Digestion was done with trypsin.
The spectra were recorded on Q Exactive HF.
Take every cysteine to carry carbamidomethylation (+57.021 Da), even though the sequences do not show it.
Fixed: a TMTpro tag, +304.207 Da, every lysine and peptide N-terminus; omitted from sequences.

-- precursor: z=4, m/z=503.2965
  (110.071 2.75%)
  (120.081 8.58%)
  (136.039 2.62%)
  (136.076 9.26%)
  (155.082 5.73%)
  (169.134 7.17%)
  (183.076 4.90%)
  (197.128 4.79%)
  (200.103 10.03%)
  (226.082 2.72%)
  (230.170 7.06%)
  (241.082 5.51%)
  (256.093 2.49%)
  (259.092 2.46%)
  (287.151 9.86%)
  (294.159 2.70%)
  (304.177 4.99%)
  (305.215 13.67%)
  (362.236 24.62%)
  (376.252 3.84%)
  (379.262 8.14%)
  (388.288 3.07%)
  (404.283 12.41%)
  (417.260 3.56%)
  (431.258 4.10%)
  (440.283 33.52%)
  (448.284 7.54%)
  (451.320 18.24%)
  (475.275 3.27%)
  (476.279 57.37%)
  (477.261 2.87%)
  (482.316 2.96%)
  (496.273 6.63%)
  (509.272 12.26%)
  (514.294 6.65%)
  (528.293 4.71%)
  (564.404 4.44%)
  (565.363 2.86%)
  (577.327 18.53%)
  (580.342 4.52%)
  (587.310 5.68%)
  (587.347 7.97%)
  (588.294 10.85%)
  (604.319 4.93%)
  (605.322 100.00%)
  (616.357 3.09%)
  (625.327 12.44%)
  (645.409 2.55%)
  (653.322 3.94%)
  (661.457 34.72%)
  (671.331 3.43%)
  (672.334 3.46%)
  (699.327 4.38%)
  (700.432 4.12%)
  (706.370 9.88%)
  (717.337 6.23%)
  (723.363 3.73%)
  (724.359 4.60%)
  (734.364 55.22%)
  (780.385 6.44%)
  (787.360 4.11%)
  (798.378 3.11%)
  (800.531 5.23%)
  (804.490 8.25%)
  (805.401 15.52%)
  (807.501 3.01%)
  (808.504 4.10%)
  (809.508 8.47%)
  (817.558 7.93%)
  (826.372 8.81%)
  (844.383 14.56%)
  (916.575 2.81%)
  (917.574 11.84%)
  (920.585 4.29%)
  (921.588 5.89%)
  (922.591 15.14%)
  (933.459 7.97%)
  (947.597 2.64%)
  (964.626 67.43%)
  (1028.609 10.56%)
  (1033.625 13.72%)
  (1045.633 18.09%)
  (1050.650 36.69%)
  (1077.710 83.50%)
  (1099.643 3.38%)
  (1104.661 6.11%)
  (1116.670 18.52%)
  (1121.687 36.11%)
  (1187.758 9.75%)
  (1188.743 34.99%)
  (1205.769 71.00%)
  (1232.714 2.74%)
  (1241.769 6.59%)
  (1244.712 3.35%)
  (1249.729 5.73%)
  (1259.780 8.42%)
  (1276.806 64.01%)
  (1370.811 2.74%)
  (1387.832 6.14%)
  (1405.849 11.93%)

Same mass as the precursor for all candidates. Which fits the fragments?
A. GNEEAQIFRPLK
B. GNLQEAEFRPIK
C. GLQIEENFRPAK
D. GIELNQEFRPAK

Choose A, GNEEAQIFRPLK. Series b and y, matched ions: 15 for A, 7 for B, 3 for C and 3 for D.

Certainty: 99%
Peak identities:
m/z 451.320: y1
m/z 564.404: y2
m/z 661.457: y3
m/z 817.558: y4
m/z 964.626: y5
m/z 1077.710: y6
m/z 1205.769: y7
m/z 1276.806: y8
m/z 1405.849: y9
m/z 362.236: b1
m/z 476.279: b2
m/z 605.322: b3
m/z 734.364: b4
m/z 805.401: b5
m/z 933.459: b6
m/z 800.531: y4-NH3
m/z 947.597: y5-NH3
m/z 1188.743: y7-NH3
m/z 1259.780: y8-NH3
m/z 1387.832: y9-H2O
m/z 587.310: b3-H2O
m/z 588.294: b3-NH3
m/z 717.337: b4-NH3
m/z 448.284: a2
m/z 577.327: a3
m/z 706.370: a4
m/z 200.103: internal-AQ
m/z 241.082: internal-EE-H2O
m/z 259.092: internal-EE
m/z 304.177: internal-FR
m/z 417.260: internal-IFR
m/z 120.081: imm(F)
m/z 305.215: intact tag